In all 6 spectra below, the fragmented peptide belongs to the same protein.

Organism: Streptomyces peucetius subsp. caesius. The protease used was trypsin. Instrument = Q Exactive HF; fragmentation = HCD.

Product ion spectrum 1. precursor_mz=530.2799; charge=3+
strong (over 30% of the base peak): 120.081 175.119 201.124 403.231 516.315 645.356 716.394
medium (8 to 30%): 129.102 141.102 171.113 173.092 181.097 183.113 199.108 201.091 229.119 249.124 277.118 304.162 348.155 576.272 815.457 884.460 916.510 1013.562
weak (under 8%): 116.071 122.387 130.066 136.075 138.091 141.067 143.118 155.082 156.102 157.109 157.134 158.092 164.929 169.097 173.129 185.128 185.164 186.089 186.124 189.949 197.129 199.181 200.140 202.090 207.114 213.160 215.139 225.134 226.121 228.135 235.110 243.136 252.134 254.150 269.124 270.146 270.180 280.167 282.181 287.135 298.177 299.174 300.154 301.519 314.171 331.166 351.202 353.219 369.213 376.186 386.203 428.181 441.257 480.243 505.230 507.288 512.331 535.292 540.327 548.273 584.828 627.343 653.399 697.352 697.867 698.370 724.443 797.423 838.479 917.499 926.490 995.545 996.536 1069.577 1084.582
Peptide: DLFEAPTVAELVER
Confidence in the match: confident, 99%
Fragment assignments: y1 (175.119), y2 (304.162), y3 (403.231), y4 (516.315), y5 (645.356), y6 (716.394), y7 (815.457), y8 (916.510), y9 (1013.562), y9^2 (507.288), b2 (229.119), b3 (376.186), b4 (505.230), b5 (576.272), y1-18 (157.109), y1-17 (158.092), y2-17 (287.135), y3-17 (386.203), y5-18 (627.343), y9-18 (995.545), y9-17 (996.536), a2 (201.124), a5 (548.273), int AP-28 (141.102), int VA-28 (143.118), int AP (169.097), int VA (171.113), int PT-18 (181.097), int LV-28 (185.164), int PT (199.108), int LV (213.160), int EL-28 (215.139), int EL (243.136), int FE-28 (249.124), int APT-18 (252.134), int APT (270.146), int FE (277.118), int PTV-18 (280.167), int PTV (298.177), int VAE (300.154), int AEL (314.171), int FEA (348.155), int APTV (369.213), immonium F (120.081)

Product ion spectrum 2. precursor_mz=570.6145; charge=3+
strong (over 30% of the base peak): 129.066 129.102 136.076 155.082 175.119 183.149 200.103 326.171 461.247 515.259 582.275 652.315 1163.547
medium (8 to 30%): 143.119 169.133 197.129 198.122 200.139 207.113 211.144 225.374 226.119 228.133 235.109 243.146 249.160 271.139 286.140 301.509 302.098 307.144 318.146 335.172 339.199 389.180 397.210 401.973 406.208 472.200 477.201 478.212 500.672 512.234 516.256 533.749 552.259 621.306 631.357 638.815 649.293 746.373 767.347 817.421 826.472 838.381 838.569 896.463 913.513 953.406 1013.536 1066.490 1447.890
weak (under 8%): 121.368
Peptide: AGAAYLPLDADHPQDR
Confidence in the match: confident, 99%
Fragment assignments: y1 (175.119), y4 (515.259), y5 (652.315), y6 (767.347), y7 (838.381), y8 (953.406), y9 (1066.490), y9^2 (533.749), y10 (1163.547), y10^2 (582.275), y11^2 (638.815), b2 (129.066), b3 (200.103), b4 (271.139), y5-17^2 (318.146), a4 (243.146), int LP-28 (183.149), int PQ-28 (198.122), int AY-28 (207.113), int LP (211.144), int PQ (226.119), int AY (235.109), int DAD (302.098), int PLD (326.171), int PLDA (397.210), int PLDAD (512.234), int PLDADH (649.293), immonium Y (136.076)

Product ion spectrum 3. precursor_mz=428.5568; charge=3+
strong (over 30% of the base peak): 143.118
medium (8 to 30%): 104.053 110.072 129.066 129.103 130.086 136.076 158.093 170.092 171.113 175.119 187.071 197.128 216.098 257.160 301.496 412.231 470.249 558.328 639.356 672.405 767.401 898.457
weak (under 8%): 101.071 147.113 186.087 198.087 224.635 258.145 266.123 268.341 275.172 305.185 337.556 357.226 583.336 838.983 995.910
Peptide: GLTNMQLNHQK
Confidence in the match: confident, 99%
Fragment assignments: y1 (147.113), y2 (275.172), y3 (412.231), y5 (639.356), y7 (898.457), b2 (171.113), y1-18 (129.103), y1-17 (130.086), y2-18 (257.160), y2-17 (258.145), a2 (143.118), int TN-18 (198.087), int TN (216.098), int HQ (266.123), immonium Q (101.071), immonium M (104.053), immonium H (110.072)

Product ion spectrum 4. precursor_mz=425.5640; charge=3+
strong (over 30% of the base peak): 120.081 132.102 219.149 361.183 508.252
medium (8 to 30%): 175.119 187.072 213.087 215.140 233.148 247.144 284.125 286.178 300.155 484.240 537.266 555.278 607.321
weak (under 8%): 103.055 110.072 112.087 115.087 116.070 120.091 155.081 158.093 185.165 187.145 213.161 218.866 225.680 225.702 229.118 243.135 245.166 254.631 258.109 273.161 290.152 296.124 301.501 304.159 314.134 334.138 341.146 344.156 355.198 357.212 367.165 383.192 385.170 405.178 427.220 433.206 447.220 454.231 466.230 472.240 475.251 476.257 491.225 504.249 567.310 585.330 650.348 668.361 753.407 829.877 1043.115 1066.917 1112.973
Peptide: TPDAVALVFGER
Confidence in the match: confident, 99%
Fragment assignments: y1 (175.119), y2 (304.159), y3 (361.183), y4 (508.252), y4^2 (254.631), y5 (607.321), b3 (314.134), b4 (385.170), b5 (484.240), b6 (555.278), b7 (668.361), y1-17 (158.093), y3-17 (344.156), y4-17 (491.225), b3-18 (296.124), b4-18 (367.165), b5-18 (466.230), b6-18 (537.266), b7-18 (650.348), int LV-28 (185.165), int DA (187.072), int PD (213.087), int LV (213.161), int VF-28 (219.149), int VF (247.144), int PDA (284.125), int FGE (334.138), int PDAV (383.192), int VFGE (433.206), int PDAVA (454.231), int PDAVAL (567.310), immonium R-17 (112.087), immonium F (120.081)

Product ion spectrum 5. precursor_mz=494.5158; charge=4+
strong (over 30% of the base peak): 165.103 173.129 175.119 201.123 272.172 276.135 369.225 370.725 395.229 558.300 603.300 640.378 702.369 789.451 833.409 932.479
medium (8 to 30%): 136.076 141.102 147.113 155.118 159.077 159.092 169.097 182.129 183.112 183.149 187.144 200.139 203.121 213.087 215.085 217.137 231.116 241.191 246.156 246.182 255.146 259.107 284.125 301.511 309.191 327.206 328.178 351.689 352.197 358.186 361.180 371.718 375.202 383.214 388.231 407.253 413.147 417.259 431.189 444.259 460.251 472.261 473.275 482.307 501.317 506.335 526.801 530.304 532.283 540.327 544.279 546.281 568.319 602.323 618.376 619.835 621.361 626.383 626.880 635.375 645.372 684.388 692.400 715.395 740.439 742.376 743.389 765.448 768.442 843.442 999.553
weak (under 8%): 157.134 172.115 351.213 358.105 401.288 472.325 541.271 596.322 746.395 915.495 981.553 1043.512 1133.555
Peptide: SLSRNPLFQVMVGYHAR
Confidence in the match: confident, 99%
Fragment assignments: y1 (175.119), y2 (246.156), y3 (383.214), y4 (546.281), y5 (603.300), y6 (702.369), y6^2 (351.689), y7 (833.409), y8 (932.479), b2 (201.123), b4 (444.259), b5 (558.300), b6^2 (328.178), b7 (768.442), b8 (915.495), y9-17 (1043.512), b2-18 (183.112), b5-17 (541.271), a2 (173.129), a5 (530.304), a7 (740.439), int SRN (358.186), int FQV (375.202), immonium Y (136.076)

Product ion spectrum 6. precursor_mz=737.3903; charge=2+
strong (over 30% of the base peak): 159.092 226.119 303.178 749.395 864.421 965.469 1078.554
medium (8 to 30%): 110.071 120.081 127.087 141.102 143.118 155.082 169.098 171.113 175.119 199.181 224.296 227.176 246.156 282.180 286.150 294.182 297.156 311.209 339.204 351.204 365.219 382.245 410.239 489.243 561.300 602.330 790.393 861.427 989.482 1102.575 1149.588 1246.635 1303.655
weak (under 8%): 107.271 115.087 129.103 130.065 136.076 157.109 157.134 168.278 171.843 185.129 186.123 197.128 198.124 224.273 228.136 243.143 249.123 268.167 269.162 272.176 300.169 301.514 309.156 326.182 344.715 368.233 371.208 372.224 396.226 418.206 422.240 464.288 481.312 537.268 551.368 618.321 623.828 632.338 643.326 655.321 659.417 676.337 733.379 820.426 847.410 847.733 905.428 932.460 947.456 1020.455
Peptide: VAGPALTDFLADQR
Confidence in the match: confident, 99%
Fragment assignments: y1 (175.119), y2 (303.178), y3 (418.206), y4 (489.243), y5 (602.330), y6 (749.395), y7 (864.421), y8 (965.469), y9 (1078.554), y10 (1149.588), y11 (1246.635), y11^2 (623.828), y12 (1303.655), b2 (171.113), b3 (228.136), b5 (396.226), y1-18 (157.109), y2-17 (286.150), y7-17 (847.410), y8-18 (947.456), y12-18^2 (643.326), a2 (143.118), int GP-28 (127.087), int PA-28 (141.102), int GP (155.082), int AL-28 (157.134), int PA (169.098), int AL (185.129), int AGP (226.119), int PAL (282.180), int AGPA (297.156), int GPAL (339.204), immonium F (120.081)

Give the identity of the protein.
Amino acid adenylation domain-containing protein (OGH68_30815, A0ABY6IFC3).